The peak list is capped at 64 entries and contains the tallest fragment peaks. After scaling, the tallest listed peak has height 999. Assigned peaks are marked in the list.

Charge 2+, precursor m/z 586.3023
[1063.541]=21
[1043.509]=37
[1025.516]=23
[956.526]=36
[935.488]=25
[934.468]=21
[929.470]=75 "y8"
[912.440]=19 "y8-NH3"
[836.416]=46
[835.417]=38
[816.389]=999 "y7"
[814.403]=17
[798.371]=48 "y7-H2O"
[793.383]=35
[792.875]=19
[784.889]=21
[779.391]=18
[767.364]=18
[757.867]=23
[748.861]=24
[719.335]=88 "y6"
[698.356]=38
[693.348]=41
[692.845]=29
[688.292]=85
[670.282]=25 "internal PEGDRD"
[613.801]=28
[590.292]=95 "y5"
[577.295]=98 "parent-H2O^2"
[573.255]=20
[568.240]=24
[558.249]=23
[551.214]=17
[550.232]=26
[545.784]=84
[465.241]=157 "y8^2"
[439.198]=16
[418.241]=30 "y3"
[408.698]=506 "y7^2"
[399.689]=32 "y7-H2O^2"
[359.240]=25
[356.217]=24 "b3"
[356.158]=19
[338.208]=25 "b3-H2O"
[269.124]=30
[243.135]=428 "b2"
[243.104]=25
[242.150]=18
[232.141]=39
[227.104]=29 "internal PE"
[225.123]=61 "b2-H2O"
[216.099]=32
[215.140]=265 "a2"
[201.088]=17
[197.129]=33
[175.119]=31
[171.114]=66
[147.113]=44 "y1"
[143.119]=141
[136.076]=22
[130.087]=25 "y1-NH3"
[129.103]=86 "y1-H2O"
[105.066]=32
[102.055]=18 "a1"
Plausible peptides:
#1 ELLPEGDRDK, probability 99%
Mods: none; Molecular formula: C49H82N14O19; Monoisotopic mass: 1170.5881 Da; Error: +1.7 ppm; Explained intensity: 70%; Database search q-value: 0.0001; Protein: Nuclease SbcCD subunit C (DEACI_0396, A0A8S0VVR2); Protein's organism: Acididesulfobacillus acetoxydans; Precursor neutral mass: 1170.590 Da; Residues whose order the peaks leave open: E1-L2, G6-D7, R8-D9
Likely interfering peptide: AVAEGTYQVHSHDIAR (3+, m/z 585.30): b2 = 171.114, y1 = 175.119, b3 = 242.150, y3 = 359.240, y6 = 698.356, y7 = 835.417

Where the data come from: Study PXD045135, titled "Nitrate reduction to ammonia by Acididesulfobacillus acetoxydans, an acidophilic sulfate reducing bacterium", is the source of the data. Taxonomy: Acididesulfobacillus acetoxydans. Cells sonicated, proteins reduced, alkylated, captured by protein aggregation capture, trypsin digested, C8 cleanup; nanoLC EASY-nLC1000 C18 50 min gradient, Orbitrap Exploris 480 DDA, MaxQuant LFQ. Sample details: strain: DSM 29876; material: cells; medium: anoxic basal medium with glycerol and yeast extract; time: mid-exponential phase; treatment: nitrate as electron acceptor (20 mM nitrate). enzyme=trypsin. Mass spectrometer Orbitrap Exploris 480, fragmentation HCD.